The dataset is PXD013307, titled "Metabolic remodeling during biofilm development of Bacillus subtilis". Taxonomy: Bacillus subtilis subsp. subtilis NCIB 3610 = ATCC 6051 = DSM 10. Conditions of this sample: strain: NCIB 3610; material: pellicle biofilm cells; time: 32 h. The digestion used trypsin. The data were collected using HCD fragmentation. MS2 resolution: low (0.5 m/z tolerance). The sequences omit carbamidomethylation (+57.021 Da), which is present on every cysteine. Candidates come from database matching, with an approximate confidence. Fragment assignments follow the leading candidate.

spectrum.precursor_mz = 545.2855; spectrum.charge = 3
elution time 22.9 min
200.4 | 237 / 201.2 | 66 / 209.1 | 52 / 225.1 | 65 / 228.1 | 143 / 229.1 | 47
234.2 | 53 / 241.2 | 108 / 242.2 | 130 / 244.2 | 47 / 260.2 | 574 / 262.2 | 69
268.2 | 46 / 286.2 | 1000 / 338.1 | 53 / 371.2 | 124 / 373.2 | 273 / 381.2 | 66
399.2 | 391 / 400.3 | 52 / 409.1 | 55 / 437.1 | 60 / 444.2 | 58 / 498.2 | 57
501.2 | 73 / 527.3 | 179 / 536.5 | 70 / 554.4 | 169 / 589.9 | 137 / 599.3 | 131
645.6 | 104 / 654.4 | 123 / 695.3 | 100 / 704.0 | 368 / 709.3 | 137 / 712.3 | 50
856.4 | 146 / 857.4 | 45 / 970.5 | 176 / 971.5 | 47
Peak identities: 286.2 y8+++; 399.2 y3+; 704.0 y13++; 200.4 y3++; 527.3 b5+; 970.5 y9+; 554.4 y10++; 856.4 y8+; 228.1 b2+; 589.9 y11++; 599.3 y5+; 654.4 y12++; 645.6 y12-H2O++; 262.2 y2+; 498.2 y4+; 712.3 y6+; 244.2 y2-H2O+; 971.5 y9+ M+1; 857.4 y8+ M+1
Interpretation: NIVEAHNGSITVHSR
ID confidence: 0.99
Molecular formula: C68H112N24O23; Mass error: +0.9 ppm; Explained intensity: 62%; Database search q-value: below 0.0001; Organism: Bacillus subtilis; Observed mass: 1632.835 Da